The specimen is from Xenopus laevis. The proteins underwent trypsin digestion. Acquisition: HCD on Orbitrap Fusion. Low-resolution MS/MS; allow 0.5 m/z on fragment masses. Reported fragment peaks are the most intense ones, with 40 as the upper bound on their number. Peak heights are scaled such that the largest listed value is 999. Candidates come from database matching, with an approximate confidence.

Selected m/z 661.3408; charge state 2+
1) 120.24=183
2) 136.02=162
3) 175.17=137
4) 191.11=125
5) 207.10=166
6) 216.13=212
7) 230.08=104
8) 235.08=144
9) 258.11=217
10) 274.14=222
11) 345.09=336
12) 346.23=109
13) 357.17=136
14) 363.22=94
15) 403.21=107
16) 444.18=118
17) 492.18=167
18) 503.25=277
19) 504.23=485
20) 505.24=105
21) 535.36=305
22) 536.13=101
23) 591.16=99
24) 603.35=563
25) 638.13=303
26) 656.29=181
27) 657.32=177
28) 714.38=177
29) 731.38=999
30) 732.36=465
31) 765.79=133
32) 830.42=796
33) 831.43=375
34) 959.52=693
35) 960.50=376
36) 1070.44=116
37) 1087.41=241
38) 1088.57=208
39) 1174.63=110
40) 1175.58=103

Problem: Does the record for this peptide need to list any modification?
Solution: No, there is none to report.

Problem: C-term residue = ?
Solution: Arginine [R].

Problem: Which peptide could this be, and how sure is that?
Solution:
1. FSQEVQVTEVR, very strong

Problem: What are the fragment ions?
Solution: y1 (175.17); a2 (207.10); b2 (235.08); y2 (274.14); b3-H2O (345.09); y6-H2O++ (357.17); b3 (363.22); y3 (403.21); b4 (492.18); y4 (504.23); y4 isotope (505.24); y9-H2O++ (535.36); b5 (591.16); y5 (603.35); y6-NH3 (714.38); y6 (731.38); y6 isotope (732.36); y7 (830.42); y7 isotope (831.43); y8 (959.52); y8 isotope (960.50); y9-NH3 (1070.44); y9 (1087.41); y9 isotope (1088.57); y10 (1174.63); y10 isotope (1175.58)

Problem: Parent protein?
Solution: Ribonucleoside-diphosphate reductase subunit M2 (rrm2.L, Q6IP47), residues 166 to 176 (shared; other genes: 2).